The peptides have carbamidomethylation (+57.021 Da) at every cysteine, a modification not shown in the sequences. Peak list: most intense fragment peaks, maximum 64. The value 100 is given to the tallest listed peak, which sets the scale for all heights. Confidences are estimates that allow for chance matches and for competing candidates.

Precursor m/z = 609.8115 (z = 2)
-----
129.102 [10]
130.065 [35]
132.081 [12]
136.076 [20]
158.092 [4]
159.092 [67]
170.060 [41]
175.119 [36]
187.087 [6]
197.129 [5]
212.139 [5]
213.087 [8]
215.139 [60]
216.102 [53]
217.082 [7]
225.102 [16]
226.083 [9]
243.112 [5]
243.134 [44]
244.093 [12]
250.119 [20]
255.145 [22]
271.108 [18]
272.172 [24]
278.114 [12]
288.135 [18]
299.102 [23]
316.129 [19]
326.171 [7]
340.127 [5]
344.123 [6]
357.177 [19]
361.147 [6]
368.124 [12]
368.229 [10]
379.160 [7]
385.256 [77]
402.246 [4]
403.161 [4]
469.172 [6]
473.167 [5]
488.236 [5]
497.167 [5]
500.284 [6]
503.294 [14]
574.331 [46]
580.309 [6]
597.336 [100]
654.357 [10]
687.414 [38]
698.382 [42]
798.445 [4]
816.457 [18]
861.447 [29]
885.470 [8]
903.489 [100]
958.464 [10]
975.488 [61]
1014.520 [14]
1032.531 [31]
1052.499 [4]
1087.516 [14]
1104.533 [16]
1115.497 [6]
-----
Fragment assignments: {"175.119": "y1", "402.246": "y3", "503.294": "y4", "574.331": "y5", "687.414": "y6", "816.457": "y7", "903.489": "y8", "1032.531": "y9", "316.129": "b2", "403.161": "b3", "158.092": "y1-NH3", "798.445": "y7-H2O", "885.470": "y8-H2O", "1014.520": "y9-H2O", "288.135": "a2", "159.092": "imm(W)"}
Possible sequences:
- WESEIATNIR: very strong, 99%
PTMs: none; Elemental formula: C53H83N15O18; Error: +3.6 ppm; Protein: NADH-ubiquinone oxidoreductase subunit 8 (LOC118264211, A0A2H1VBZ2); Taxon: Spodoptera frugiperda; Residues the ladder does not order: N8-I9

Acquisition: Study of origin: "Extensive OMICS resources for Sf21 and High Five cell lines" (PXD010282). Species listed for the study: Spodoptera frugiperda and Trichoplusia ni. Sample details: strain: Sf21; material: cells; extract: tryptic peptides, high pH reversed-phase prefractionated; method: MaxQuant Andromeda peak list, HCD FTMS. Digestion of the proteins employed trypsin. Fragment peaks have been charge-reduced to 1+ wherever their charge could be determined.